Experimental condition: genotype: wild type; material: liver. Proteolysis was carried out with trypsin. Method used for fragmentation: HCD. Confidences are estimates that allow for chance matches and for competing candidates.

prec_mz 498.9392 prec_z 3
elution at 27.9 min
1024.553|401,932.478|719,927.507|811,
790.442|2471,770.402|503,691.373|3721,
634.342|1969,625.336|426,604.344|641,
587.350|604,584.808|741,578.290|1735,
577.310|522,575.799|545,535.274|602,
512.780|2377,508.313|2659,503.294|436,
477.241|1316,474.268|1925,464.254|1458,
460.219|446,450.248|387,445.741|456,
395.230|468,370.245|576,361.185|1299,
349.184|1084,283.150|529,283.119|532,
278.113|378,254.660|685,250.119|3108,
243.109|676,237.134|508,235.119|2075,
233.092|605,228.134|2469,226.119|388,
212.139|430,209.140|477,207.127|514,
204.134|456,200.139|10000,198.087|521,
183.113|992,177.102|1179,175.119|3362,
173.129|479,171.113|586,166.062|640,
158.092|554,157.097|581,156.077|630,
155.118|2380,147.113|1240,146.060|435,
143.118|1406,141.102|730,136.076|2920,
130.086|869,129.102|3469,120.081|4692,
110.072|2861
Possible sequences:
1) (cam)-AVVGSPHVSTASAVR (fair)
Assigned peaks:
mz,ion
175.119,y(1)
503.294,y(5)
604.344,y(6)
691.373,y(7)
790.442,y(8)
927.507,y(9)
464.254,y(9)++
1024.553,y(10)
512.780,y(10)++
584.808,y(12)++
634.342,y(13)++
228.134,b(2)
575.799,b(12)++
158.092,y(1)-NH3
625.336,y(13)-H2O++
200.139,a(2)
129.102,internal-VG-CO
143.118,internal-AV-CO
157.097,internal-VG
171.113,internal-AV
209.140,internal-HV-CO
235.119,internal-PH
237.134,internal-HV
110.072,imm. H